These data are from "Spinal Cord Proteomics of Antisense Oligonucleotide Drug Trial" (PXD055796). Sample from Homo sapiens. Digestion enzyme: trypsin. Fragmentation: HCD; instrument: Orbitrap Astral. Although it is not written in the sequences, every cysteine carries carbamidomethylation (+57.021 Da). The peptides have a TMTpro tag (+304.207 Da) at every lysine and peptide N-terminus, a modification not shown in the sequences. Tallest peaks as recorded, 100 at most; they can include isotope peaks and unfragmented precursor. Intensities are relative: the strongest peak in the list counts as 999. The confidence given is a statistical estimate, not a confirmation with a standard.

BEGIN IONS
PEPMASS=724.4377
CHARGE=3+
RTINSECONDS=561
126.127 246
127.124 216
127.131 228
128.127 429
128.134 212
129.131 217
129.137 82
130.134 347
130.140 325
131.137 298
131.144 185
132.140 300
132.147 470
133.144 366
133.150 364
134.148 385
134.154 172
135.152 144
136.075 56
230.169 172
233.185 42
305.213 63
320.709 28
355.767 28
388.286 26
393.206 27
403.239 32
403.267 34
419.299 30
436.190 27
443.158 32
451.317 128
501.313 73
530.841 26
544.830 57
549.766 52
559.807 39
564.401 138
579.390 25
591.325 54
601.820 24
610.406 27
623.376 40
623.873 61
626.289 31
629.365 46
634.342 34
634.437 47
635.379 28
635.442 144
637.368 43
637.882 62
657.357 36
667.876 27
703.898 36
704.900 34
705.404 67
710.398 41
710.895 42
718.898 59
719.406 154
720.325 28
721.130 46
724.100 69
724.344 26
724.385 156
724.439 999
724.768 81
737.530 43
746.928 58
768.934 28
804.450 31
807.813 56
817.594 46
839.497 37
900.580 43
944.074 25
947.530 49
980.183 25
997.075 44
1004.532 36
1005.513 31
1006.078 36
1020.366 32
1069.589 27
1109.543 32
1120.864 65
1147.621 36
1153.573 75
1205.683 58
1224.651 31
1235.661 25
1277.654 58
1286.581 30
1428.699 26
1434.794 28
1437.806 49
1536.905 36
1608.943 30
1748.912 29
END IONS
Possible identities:
1. KYTSWYVALK (0.99)
Modified residues: only the fixed ones
Precursor mass error: -2.7 ppm
Intensity explained: 74%
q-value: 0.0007
Source protein: Fibroblast growth factor 2 (FGF2, P09038)
Species: Homo sapiens
Observed mass: 2170.291 Da
Assignments: 451.317 is y1; 564.401 is y2; 635.442 is y3; 1434.794 is y9; 737.530 is b1; 900.580 is b2; 501.313 is b3^2; 544.830 is b4^2; 637.882 is b5^2; 1437.806 is b6; 719.406 is b6^2; 768.934 is b7^2; 804.450 is b8^2; 629.365 is b5-NH3^2; 710.398 is b6-H2O^2; 710.895 is b6-NH3^2; 724.439 is prec^3; 136.075 is Y immonium; 305.213 is cleaved tag; 126.127 is reporter; 127.124 is reporter; 127.131 is reporter; 128.127 is reporter; 128.134 is reporter; 129.131 is reporter; 129.137 is reporter; 130.134 is reporter; 130.140 is reporter; 131.137 is reporter; 131.144 is reporter; 132.140 is reporter; 132.147 is reporter; 133.144 is reporter; 133.150 is reporter; 134.148 is reporter; 134.154 is reporter; 135.152 is reporter; 724.768 is prec^3+i